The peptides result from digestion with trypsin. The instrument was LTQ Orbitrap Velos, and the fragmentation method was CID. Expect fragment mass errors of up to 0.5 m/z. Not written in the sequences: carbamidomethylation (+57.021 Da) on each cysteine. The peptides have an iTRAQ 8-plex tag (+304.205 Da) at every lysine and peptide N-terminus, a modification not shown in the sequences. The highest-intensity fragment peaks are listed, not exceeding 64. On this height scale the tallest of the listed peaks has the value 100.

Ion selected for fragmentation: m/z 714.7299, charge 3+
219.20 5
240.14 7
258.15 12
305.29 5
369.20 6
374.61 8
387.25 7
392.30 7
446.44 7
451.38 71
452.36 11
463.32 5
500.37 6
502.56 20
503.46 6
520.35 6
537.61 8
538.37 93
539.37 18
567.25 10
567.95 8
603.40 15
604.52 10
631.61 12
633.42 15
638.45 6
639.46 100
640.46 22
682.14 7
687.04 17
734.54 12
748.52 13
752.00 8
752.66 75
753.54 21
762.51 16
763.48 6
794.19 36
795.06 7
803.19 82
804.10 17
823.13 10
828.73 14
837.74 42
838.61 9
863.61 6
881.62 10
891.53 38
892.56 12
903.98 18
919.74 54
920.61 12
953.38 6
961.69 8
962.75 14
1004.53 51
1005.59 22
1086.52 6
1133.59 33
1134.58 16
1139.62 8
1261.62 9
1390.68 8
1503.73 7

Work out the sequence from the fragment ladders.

Precursor m/z 714.7299 at 3+ works out to 2141.168 Da neutral mass.

In the y series, reading runs from the C-terminus and begins at water plus a proton (19.018):
y1 451.38: +432.36 = K(+304.21)
y2 538.37: +86.99 = S
y3 639.46: +101.09 = T
y5 881.62: +242.16 = a mass that would fit E + L/I, or N + Q
Step from the final y ion to the whole peptide (MH+): 1260.56 = a gap that this step does not resolve

b series, read from the N-terminus, beginning at a proton (1.007):
b1 392.30: +391.29 = S with the terminal +304.21
b2 463.32: +71.02 = A
b4 633.42: +170.10 = a mass that would fit A + V, or G + L/I
b5 762.51: +129.09 = E
b6 891.53: +129.02 = E
b7 1004.53: +113.00 = L/I
b8 1133.59: +129.06 = E
b9 1261.62: +128.03 = Q
b10 1390.68: +129.06 = E
b11 1503.73: +113.05 = L/I
Last b ion to MH+ minus water: 620.43 = a gap that this step does not resolve

What the steps support is SA[170.10]EELEQELTSK; they leave the rest open. Any L could be I.

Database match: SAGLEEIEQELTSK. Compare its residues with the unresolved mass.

GL accounts for the 170.10 gap (calc. 170.106).
The whole peptide comes to 2141.168 Da, against 2141.168 measured.

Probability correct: 99%
Annotation: [(392.30, "b1"), (451.38, "y1"), (452.36, "y1 M+1"), (463.32, "b2"), (538.37, "y2"), (539.37, "y2 M+1"), (567.25, "b8^2"), (631.61, "b9^2"), (633.42, "b4"), (639.46, "y3"), (640.46, "y3 M+1"), (682.14, "y9-H2O^2"), (687.04, "b10-H2O^2"), (734.54, "y4-H2O"), (752.66, "b11^2 or y4"), (762.51, "b5"), (763.48, "b5 M+1"), (794.19, "b12-H2O^2"), (803.19, "b12^2"), (837.74, "b13-H2O^2"), (881.62, "y5"), (891.53, "b6"), (892.56, "b6 M+1"), (1004.53, "b7"), (1005.59, "b7 M+1"), (1133.59, "b8"), (1134.58, "b8 M+1"), (1261.62, "b9"), (1390.68, "b10"), (1503.73, "b11")]